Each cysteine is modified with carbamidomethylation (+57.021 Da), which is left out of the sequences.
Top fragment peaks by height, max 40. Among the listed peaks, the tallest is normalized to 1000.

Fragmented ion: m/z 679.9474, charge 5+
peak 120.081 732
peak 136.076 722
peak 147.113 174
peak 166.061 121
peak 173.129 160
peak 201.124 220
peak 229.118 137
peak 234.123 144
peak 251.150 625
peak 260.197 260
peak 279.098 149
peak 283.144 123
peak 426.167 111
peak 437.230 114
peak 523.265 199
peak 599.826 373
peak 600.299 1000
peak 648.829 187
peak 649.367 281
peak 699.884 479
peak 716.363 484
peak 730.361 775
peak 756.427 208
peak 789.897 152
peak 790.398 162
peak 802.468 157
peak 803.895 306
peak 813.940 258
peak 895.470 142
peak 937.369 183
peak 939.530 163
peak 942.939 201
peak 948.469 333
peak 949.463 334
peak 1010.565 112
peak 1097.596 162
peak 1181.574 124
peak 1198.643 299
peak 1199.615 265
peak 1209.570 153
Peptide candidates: no confident match
Observed mass: 3394.701 Da

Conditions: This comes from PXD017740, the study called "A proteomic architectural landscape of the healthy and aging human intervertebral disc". Sample species: Homo sapiens. Proteins were digested with trypsin. Recorded with HCD fragmentation (instrument: Orbitrap Fusion Lumos).